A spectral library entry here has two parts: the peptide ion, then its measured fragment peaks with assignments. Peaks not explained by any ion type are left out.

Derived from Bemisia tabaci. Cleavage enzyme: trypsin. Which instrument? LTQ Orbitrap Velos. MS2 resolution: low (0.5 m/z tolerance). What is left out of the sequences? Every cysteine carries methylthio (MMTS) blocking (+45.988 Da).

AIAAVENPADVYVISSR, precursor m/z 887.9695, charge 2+
462.3;0.14 = y4, 555.3;0.06 = b6, 561.3;0.16 = y5, 652.3;0.16 = b7-17, 669.4;0.12 = b7
724.4;0.39 = y6, 725.4;0.06 = y6 isotope, 760.4;0.06 = y14^2+, 795.8;0.07 = y15^2+, 823.4;0.11 = y7
938.4;0.11 = y8, 952.4;0.07 = b10, 1009.4;0.05 = y9, 1010.4;0.04 = y9 isotope, 1033.4;0.04 = b11-18
1034.4;0.07 = b11-17, 1051.4;0.23 = b11, 1052.4;0.12 = b11 isotope, 1106.5;1.00 = y10, 1107.4;0.26 = y10 isotope
1214.4;0.08 = b12, 1220.5;0.46 = y11, 1221.5;0.12 = y11 isotope, 1313.5;0.11 = b13, 1314.5;0.05 = b13 isotope
1331.5;0.05 = y12-18, 1349.5;0.40 = y12, 1350.4;0.08 = y12 isotope, 1426.6;0.20 = b14, 1427.6;0.09 = b14 isotope
1448.5;0.11 = y13, 1449.5;0.04 = y13 isotope
Confidence: 99%

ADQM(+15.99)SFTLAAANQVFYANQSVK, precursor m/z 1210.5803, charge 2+
575.3;0.13 = y5, 646.3;0.14 = y6, 696.2;0.05 = b6, 809.4;0.30 = y7, 810.4;0.07 = y7 isotope
892.3;0.17 = b8-18, 910.4;0.11 = b8, 956.5;0.56 = y8, 957.5;0.07 = y8 isotope, 963.3;0.18 = b9-18
981.3;0.18 = b9, 1034.3;0.08 = b10-18, 1052.4;0.31 = b10, 1055.4;0.18 = y9, 1105.4;0.14 = b11-18
1123.3;0.14 = b11, 1166.5;0.05 = y10-17, 1183.4;0.15 = y10, 1184.5;0.07 = y10 isotope, 1237.2;0.05 = b12
1280.6;0.05 = y11-17, 1297.5;0.52 = y11, 1298.5;0.30 = y11 isotope, 1351.5;0.06 = y12-17, 1365.5;0.11 = b13
1368.5;0.75 = y12, 1369.5;0.30 = y12 isotope, 1422.5;0.06 = y13-17, 1439.5;1.00 = y13, 1440.5;0.26 = y13 isotope
1446.6;0.06 = b14-18, 1464.4;0.23 = b14, 1465.5;0.14 = b14 isotope, 1493.6;0.07 = y14-17, 1510.6;0.64 = y14
1511.6;0.19 = y14 isotope, 1611.5;0.17 = b15, 1612.6;0.09 = b15 isotope, 1623.7;0.20 = y15, 1624.7;0.09 = y15 isotope
1724.7;0.21 = y16, 1725.7;0.12 = y16 isotope, 1756.6;0.06 = b16-18, 1774.6;0.09 = b16, 1775.6;0.09 = b16 isotope
1845.6;0.10 = b17, 1846.6;0.11 = b17 isotope, 1871.7;0.06 = y17, 1958.7;0.05 = y18
Confidence: 99%